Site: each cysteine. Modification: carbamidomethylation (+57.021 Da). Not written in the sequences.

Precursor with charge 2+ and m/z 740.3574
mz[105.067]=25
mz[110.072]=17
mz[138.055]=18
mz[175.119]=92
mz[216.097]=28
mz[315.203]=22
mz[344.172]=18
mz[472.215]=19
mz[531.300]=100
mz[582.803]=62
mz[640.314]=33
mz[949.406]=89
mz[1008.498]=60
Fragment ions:
y1 +R 175.119
y4 +AVW 531.300
y9 1008.498
y10^2 +R 582.803
y11^2 +D 640.314
b4 472.215
b9 949.406
y2-NH3 344.172
imm(H) 110.072
Possible identities:
#1 AEDRPGHADAVWR (90%)
Mods: none | Error: -0.8 ppm | Neutral mass: 1478.700 Da | Order not shown by the fragments: A1-E2, P5-D9, A10-W12

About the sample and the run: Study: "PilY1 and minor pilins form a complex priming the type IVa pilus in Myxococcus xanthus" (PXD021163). This sample is of Myxococcus xanthus DK 1622 origin. Experimental condition: strain: DK1622 derivative. Proteolysis was carried out with trypsin. The instrument in this experiment was Q Exactive.